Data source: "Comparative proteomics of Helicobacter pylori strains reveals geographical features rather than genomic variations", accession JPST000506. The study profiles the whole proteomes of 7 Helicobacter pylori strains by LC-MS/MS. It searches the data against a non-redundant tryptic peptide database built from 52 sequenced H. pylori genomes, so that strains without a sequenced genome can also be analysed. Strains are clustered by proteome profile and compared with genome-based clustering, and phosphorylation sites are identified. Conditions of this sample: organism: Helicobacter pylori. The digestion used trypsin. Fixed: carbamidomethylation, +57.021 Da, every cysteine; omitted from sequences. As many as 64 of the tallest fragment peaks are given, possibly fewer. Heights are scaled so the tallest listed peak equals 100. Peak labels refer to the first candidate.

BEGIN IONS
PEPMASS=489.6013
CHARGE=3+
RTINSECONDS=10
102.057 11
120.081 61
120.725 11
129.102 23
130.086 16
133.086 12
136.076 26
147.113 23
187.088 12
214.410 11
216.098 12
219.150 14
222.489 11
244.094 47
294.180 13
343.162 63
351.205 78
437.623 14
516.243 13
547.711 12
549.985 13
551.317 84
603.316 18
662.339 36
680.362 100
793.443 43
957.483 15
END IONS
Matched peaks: y6 = 680.36, y5 = 551.32, y3 = 351.21, b3 = 343.16, imm F = 120.08, b2 = 244.09, y7 = 793.44, y1 = 147.11, y1-18 = 129.10, b5 = 603.32, y1-17 = 130.09, y2 = 294.18, a2 = 216.10, imm E = 102.06
Proposed sequence: NEVFLALESLGFK, 0.99
Molecular formula: C69H107N15O20
Explained intensity: 75%
Backbone bonds with an ion: 9 of 12
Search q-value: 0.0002
Taxon: Helicobacter pylori
Residues whose order the peaks leave open: N1-E2, F4-L5, S9-L10